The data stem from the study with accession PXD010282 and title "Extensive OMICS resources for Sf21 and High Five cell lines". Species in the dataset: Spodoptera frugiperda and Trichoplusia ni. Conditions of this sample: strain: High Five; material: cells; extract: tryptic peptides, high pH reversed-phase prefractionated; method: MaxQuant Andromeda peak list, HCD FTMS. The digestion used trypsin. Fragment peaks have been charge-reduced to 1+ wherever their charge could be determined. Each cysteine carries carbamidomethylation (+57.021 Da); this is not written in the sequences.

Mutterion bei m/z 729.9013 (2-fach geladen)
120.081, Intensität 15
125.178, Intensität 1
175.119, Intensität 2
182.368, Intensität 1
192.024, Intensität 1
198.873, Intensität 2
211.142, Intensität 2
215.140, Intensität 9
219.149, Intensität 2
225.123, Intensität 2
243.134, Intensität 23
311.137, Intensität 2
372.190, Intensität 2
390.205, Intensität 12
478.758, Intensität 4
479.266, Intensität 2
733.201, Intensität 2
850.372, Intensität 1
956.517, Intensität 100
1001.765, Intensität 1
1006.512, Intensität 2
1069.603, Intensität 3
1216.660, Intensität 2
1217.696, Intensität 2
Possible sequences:
- ELFIPETQQVVR | 90%
Formula: C66H107N17O20; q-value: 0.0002; Protein match: Midasin (LOC113494871, A0A7E5VLK3); Species: Trichoplusia ni; Observed mass: 1457.788 Da
Labelled peaks:
120.081, Intensität 15 imm. F
125.178, Intensität 1 none
175.119, Intensität 2 y(1)
182.368, Intensität 1 none
192.024, Intensität 1 none
198.873, Intensität 2 none
211.142, Intensität 2 internal-IP
215.140, Intensität 9 a(2)
219.149, Intensität 2 none
225.123, Intensität 2 b(2)-H2O
243.134, Intensität 23 b(2)
311.137, Intensität 2 none
372.190, Intensität 2 b(3)-H2O
390.205, Intensität 12 b(3)
478.758, Intensität 4 y(8)^2+
479.266, Intensität 2 none
733.201, Intensität 2 none
850.372, Intensität 1 none
956.517, Intensität 100 y(8)
1001.765, Intensität 1 none
1006.512, Intensität 2 none
1069.603, Intensität 3 y(9)
1216.660, Intensität 2 y(10)
1217.696, Intensität 2 none